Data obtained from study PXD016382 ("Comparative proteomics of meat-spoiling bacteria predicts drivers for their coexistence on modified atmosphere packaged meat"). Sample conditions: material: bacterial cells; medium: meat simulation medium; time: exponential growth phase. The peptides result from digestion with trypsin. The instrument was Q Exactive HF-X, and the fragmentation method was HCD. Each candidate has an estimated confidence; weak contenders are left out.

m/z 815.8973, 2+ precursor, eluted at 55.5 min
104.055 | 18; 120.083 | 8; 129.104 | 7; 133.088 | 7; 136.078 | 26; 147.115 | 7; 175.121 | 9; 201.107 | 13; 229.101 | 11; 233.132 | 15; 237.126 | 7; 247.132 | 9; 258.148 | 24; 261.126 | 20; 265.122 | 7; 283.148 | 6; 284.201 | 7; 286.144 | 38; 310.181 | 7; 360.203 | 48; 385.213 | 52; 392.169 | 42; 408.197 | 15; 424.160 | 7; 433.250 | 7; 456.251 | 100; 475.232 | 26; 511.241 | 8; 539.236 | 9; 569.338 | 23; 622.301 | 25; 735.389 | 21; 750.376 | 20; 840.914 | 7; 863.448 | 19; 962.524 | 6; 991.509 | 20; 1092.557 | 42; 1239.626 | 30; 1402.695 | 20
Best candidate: MPYFTQQLFN(deam)GQR (confidence 99%)
Precursor mass error: +11.7 ppm
Explained intensity: 59%
Cleavages seen: 11 of 12
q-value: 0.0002
Observed mass: 1629.780 Da
Peak labels:
- 104.055: imm M
- 120.083: imm F
- 136.078: imm Y
- 175.121: y1
- 201.107: a2
- 229.101: b2
- 233.132: int. PY-CO
- 261.126: int. PY
- 360.203: y3
- 392.169: b3
- 408.197: int. PYF
- 475.232: y4
- 511.241: a4
- 539.236: b4
- 622.301: y5
- 735.389: y6
- 750.376: y12²⁺
- 863.448: y7
- 991.509: y8
- 1092.557: y9
- 1239.626: y10
- 1402.695: y11